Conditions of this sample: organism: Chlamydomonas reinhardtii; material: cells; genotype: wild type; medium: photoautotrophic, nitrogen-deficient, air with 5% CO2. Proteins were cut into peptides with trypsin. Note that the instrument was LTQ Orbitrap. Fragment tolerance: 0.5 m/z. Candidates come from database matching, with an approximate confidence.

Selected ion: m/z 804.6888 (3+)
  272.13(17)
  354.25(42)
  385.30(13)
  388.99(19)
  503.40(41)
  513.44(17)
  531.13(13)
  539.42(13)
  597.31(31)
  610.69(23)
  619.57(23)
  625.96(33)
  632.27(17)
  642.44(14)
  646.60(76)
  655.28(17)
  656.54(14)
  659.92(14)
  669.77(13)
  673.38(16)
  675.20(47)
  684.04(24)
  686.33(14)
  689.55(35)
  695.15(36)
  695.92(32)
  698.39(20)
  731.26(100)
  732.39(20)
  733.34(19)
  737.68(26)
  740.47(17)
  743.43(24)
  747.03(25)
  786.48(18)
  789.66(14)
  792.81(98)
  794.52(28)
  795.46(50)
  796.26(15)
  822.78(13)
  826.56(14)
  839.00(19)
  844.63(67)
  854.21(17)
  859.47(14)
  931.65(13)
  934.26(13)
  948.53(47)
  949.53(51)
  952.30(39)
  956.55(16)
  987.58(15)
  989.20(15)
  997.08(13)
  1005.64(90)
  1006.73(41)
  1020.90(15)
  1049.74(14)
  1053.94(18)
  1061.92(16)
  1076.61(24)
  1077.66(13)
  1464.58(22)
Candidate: GRS[Phospho]M[Oxidation]S[Phospho]GSLPTWAGPGSPPGALPR [80%] or GRS[Phospho]M[Oxidation]SGS[Phospho]LPTWAGPGSPPGALPR [5%] or GRSM[Oxidation]S[Phospho]GS[Phospho]LPTWAGPGSPPGALPR [5%]
Peak identities, assuming the first:
y(2)+	272.13
y(7)++	354.25
y(3)+	385.30
y(11)++	503.40
y(5)+	513.44
y(13)++	632.27
b(12)-H3PO4++	655.28
b(11)-H2O++	659.92
y(14)-H2O++	673.38
b(13)-H3PO4++	684.04
b(5)+	695.15
y(15)++	731.26
y(8)+	794.52
y(18)++	859.47
b(8)-H2O+	934.26
y(10)+	948.53
b(8)+	952.30
y(11)-H2O+	987.58
y(11)+	1005.64
y(11)+ 13C	1006.73
b(21)-H2O++	1061.92
y(12)+	1076.61
y(12)+ 13C	1077.66
b(13)+	1464.58